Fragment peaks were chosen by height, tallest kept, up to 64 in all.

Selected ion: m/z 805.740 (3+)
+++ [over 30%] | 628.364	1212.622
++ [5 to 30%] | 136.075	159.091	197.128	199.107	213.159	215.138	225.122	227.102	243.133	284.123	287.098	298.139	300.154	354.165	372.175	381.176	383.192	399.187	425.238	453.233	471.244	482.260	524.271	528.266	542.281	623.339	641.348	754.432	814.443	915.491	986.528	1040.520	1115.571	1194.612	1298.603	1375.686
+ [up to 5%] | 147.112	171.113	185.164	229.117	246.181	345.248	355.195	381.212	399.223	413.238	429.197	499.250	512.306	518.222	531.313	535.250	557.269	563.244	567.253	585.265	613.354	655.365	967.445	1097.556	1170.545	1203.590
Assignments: y1 at 147.11, y2 at 246.18, y3 at 345.25, y5 at 531.31, y6 at 628.36, y7 at 814.44, y8 at 915.49, y9 at 986.53, y10 at 1115.57, y11 at 1212.62, y12 at 1375.69, b2 at 243.13, b3 at 372.18, b4 at 471.24, b5 at 542.28, b6 at 641.35, b7 at 754.43, b10 at 1040.52, b11 at 1203.59, y10-H2O at 1097.56, y11-H2O at 1194.61, b2-H2O at 225.12, b3-H2O at 354.17, b4-H2O at 453.23, b5-H2O at 524.27, b6-H2O at 623.34, a2 at 215.14, a6 at 613.35, internal VA at 171.11, internal VL-CO at 185.16, internal PE-CO at 199.11, internal VL at 213.16, internal PE at 227.10, internal EV at 229.12, internal PGE at 284.12, internal GND at 287.10, internal PEA at 298.14, internal EVA at 300.15, internal PGEV at 383.19, internal PEAT at 399.19, internal EVAV at 399.22, internal IEVA at 413.24, internal PGEVV at 482.26, internal PEATW at 585.27, immonium Y at 136.08, immonium W at 159.09
Top candidate: EIEVAVLGNDYPEATWPGEVVK
Estimated confidence: 99%
Theoretical neutral mass: 2414.2006 Da | Matched intensity: 88% | Observed mass: 2414.198 Da | Stretches of unproven order: E1-I2, G8-D10, G18-E19

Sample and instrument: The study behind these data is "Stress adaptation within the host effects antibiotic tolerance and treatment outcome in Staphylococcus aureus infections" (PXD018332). The sample analysed here came from Staphylococcus aureus. Experimental condition: extract: insoluble protein fraction, trypsin digest. The proteins underwent trypsin digestion. The mass spectrometer used for acquisition was Q Exactive.